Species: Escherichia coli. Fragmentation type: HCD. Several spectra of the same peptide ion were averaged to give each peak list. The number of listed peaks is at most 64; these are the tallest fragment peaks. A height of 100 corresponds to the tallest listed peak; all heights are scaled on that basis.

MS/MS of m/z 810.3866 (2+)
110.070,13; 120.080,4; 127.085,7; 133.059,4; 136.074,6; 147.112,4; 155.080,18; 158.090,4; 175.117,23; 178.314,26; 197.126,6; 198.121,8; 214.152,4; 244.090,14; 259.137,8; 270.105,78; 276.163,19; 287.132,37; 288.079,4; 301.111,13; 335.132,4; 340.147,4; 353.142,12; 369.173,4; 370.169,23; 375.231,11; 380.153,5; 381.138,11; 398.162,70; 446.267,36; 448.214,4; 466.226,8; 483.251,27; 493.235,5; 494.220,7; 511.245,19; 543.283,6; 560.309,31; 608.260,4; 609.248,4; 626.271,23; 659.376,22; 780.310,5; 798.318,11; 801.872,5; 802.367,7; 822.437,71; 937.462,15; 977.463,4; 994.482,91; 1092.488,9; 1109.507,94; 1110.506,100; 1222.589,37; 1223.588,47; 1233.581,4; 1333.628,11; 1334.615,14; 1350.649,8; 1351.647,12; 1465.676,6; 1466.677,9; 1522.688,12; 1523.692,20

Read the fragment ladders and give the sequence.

For precursor m/z 810.3866 and charge 2+: neutral mass 1618.759 Da.

y series, read from the C-terminus, beginning at water plus a proton (19.018):
y1 175.117: +156.099 = R
y2 276.163: +101.046 = T
y3 375.231: +99.068 = V
y4 446.267: +71.036 = A
y5 560.309: +114.042 = N
y6 659.376: +99.067 = V
y7 822.437: +163.061 = Y
y8 937.462: +115.025 = D
y9 994.482: +57.020 = G
y10 1109.507: +115.025 = D
y11 1222.589: +113.082 = L/I
y12 1350.649: +128.060 = Q
y13 1465.676: +115.027 = D
y14 1522.688: +57.012 = G
Between the last y ion and the whole peptide (MH+): 97.08 = P

The b series goes from the N-terminus, and its starting value is a proton (1.007):
b2 155.080: +154.073 = a mass that would fit G + P
b3 270.105: +115.025 = D
b4 398.162: +128.057 = Q
b5 511.245: +113.083 = L/I
b6 626.271: +115.026 = D
b8 798.318: +172.047 = a mass that would fit D + G

With a calculated mass of 1618.759 Da, PGDQLDGDYVNAVTR is the matched peptide. Note that the steps do not separate L from I.

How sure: 99%
Peak labels:
127.09  a(2)
136.07  immonium Y
155.08  b(2)
158.09  y(1)-NH3
175.12  y(1)
244.09  internal-DQ
259.14  y(2)-NH3
270.11  b(3)
276.16  y(2)
288.08  internal-DGD
301.11  internal-GDQ
370.17  a(4)
375.23  y(3)
380.15  b(4)-H2O
381.14  b(4)-NH3
398.16  b(4)
446.27  y(4)
448.21  internal-YVNA
483.25  a(5)
493.24  b(5)-H2O
494.22  b(5)-NH3
511.25  b(5)
543.28  y(5)-NH3
560.31  y(5)
608.26  b(6)-H2O
609.25  b(6)-NH3
626.27  b(6)
659.38  y(6)
780.31  b(8)-H2O
798.32  b(8)
801.87  p-NH3 2+
802.37  p-NH3 2+ M+1
822.44  y(7)
937.46  y(8)
977.46  y(9)-NH3
994.48  y(9)
1092.49  y(10)-NH3
1109.51  y(10)
1110.51  y(10) M+1
1222.59  y(11)
1223.59  y(11) M+1
1333.63  y(12)-NH3
1334.62  y(12)-NH3 M+1
1350.65  y(12)
1351.65  y(12) M+1
1465.68  y(13)
1466.68  y(13) M+1
1522.69  y(14)
1523.69  y(14) M+1